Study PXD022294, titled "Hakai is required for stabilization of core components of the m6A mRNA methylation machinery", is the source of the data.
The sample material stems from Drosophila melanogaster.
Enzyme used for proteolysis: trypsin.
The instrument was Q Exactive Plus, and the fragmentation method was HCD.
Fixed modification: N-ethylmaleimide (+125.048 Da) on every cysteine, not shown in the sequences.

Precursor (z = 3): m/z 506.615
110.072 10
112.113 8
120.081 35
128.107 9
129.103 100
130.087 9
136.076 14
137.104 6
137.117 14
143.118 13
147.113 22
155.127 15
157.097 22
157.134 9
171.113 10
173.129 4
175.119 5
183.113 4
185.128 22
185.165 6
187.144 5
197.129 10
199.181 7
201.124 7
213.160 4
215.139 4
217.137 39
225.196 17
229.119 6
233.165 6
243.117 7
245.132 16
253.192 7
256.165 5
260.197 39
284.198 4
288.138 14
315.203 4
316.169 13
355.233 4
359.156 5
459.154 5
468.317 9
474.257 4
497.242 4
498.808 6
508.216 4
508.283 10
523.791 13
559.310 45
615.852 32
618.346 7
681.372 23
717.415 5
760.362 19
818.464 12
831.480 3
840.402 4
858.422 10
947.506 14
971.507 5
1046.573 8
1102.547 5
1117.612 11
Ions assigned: 129.103 = a2, 130.087 = y1-NH3, 143.118 = internal-AV-CO, 147.113 = y1, 157.097 = b2, 157.134 = internal-LA-CO, 171.113 = internal-AV, 173.129 = internal-TV-CO, 183.113 = internal-TV-H2O, 185.128 = internal-LA, 201.124 = internal-TV, 217.137 = internal-ML-CO, 229.119 = internal-VE, 245.132 = internal-ML, 260.197 = y2, 284.198 = internal-LAV, 288.138 = b3, 316.169 = internal-MLA, 359.156 = internal-KDN(deam), 474.257 = y8^2+, 523.791 = y9^2+, 559.310 = y10^2+, 615.852 = y11^2+, 618.346 = y5, 681.372 = y12^2+, 717.415 = y6, 818.464 = y7, 947.506 = y8, 1046.573 = y9, 1117.612 = y10
Best hit: GVMLAVETVKDN(deam)LK, 98%
Modifications: deamidation on N12; Chemical formula: C66H116N16O22S; Monoisotopic mass: 1516.8171 Da; Protein's organism: Drosophila melanogaster; Measured neutral mass: 1516.823 Da